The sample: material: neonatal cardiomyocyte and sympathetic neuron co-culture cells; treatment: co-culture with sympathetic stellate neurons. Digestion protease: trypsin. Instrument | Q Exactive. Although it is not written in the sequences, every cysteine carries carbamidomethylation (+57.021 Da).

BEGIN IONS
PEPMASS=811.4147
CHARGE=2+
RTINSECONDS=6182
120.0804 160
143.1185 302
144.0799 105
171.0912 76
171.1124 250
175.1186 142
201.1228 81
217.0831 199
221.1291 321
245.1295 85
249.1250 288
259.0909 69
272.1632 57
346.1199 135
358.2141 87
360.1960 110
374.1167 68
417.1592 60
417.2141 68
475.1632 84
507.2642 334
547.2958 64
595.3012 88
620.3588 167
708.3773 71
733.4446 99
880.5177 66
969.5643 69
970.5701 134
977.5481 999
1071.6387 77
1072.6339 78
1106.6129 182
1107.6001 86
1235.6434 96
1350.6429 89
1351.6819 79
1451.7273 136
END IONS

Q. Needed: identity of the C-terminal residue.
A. That is arginine (R).

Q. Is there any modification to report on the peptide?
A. No modifications to list.

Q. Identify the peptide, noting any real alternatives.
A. AVTDEEPFLIFANR, 99%

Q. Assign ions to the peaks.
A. immonium F at 120.0804, a2 at 143.1185, b2 at 171.1124, y1 at 175.1186, int VT at 201.1228, int TD at 217.0831, int PF at 245.1295, int EE at 259.0909, b3 at 272.1632, int PFL at 358.2141, y3 at 360.1960, int DEE at 374.1167, y4 at 507.2642, y5 at 620.3588, y6 at 733.4446, y7 at 880.5177, y8 at 977.5481, y9 at 1106.6129, y10 at 1235.6434, y11 at 1350.6429, y12 at 1451.7273